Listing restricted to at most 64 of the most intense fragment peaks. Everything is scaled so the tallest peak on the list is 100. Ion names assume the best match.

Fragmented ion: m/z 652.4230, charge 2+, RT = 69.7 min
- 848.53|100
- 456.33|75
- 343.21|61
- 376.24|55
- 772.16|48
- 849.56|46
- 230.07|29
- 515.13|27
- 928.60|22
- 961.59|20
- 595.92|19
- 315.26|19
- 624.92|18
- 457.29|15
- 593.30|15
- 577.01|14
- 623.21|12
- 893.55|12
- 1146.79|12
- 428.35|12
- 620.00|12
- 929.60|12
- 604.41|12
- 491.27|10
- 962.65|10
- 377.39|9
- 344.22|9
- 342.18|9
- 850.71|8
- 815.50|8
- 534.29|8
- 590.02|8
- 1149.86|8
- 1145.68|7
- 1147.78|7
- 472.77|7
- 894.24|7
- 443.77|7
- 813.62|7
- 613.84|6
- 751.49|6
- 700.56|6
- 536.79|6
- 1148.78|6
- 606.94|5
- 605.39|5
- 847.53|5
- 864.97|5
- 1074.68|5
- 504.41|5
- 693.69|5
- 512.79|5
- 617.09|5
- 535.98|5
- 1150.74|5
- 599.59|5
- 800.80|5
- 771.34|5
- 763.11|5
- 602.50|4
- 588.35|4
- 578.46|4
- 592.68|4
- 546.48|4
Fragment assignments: 376.24 [y1 +K[+229.1629]]; 491.27 [y2 +D]; 604.41 [y3 +L]; 751.49 [y4 +F]; 848.53 [y5 +P]; 961.59 [y6 +L]; 343.21 [b1 +[+229.1629]-L]; 456.33 [b2 +L]; 700.56 [b4 +PF]; 813.62 [b5 +L]; 928.60 [b6 +D]; 315.26 [a1]; 428.35 [a2]; 377.39 [y1 13C]; 457.29 [b2 13C]; 605.39 [y3 13C]; 849.56 [y5 13C]; 929.60 [b6 13C]; 962.65 [y6 13C]
Potential peptides:
1. [+229.1629]-LLPFLDK[+229.1629] - very high, 99%
Modifications: a TMT 6/10/11-plex tag on the N-terminus and a TMT 6/10/11-plex tag on K7 | Elemental formula: C58[13C]8H108N10[15N]2O14 | Precursor error: -0.2 ppm | Explained intensity: 54% | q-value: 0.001 | Observed mass: 1302.831 Da | Order taken from the database: none

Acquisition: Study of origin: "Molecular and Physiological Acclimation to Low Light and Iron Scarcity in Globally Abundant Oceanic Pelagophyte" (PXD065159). The sample was prepared from Pelagomonas calceolata. Cell pellets lysed, proteins reduced, alkylated, trypsin digested, C18 desalted, TMT10plex labelled with pooled reference channels, five sets fractionated by high-pH C18 and analysed on an LTQ Orbitrap Velos. Protein digestion was performed with trypsin. Which instrument and fragmentation? LTQ Orbitrap Velos and CID. Fragment tolerance: 0.5 m/z.